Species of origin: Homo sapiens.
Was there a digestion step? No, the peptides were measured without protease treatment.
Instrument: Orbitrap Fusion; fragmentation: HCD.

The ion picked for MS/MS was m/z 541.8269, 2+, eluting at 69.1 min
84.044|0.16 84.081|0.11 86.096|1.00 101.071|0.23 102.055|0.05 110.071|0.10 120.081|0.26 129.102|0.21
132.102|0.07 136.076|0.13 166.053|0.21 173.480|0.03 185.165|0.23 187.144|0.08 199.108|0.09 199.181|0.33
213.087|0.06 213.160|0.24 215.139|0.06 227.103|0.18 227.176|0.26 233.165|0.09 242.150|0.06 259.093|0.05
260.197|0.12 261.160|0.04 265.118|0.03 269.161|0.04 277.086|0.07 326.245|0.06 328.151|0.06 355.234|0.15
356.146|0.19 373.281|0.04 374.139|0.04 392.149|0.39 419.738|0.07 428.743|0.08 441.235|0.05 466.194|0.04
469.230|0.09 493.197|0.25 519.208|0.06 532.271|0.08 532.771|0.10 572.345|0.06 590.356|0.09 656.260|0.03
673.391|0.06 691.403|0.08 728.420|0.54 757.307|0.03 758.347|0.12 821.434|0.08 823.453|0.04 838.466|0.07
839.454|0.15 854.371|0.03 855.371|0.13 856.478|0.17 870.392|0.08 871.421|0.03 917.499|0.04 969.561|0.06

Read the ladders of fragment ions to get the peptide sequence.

The precursor at m/z 541.8269 with charge 2+ has a neutral mass of 1081.639 Da.

The y-ion series, read from the C-terminus, with a start of 19.018 (water plus a proton):
y1 132.102: +113.084 = L/I
y2 260.197: +128.095 = K
y3 373.281: +113.084 = L/I
y ion 728.420: +355.139 = unidentified residues
y ion 856.478: +128.058 = Q
y ion 969.561: +113.083 = L/I
Taking the last y ion from MH+ leaves 113.09 = L/I

b series, N-terminal end first, starting from the mass of a proton (1.007):
b2 227.176: +226.169 = a mass that would fit L/I + L/I
b3 355.234: +128.058 = Q
b ion 823.453: +468.219 = unidentified residues
End of the b ladder to MH+ - H2O: 241.18 = possibly K + L/I

That gives LLQ{355.139}LKL; these steps do not settle the rest. Mass does not tell L from I, so L stands for either.

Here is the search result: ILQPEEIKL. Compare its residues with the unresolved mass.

355.139: PEE, 355.138 by calculation
Its calculated mass is 1081.638 Da, and the precursor gives 1081.639.

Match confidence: 99%
Matched peaks:
mz,ion
86.096,immonium L/I
728.420,y6
199.181,a2
227.176,b2
101.071,immonium Q
356.146,internal PEE
856.478,y7
84.044,immonium E-H2O
355.234,b3
839.454,y7-NH3
260.197,y2
84.081,immonium K-NH3
469.230,internal PEEI
428.743,y7 2+
132.102,y1
419.738,y7-H2O 2+
838.466,y7-H2O
969.561,y8
102.055,immonium E
823.453,b7
373.281,y3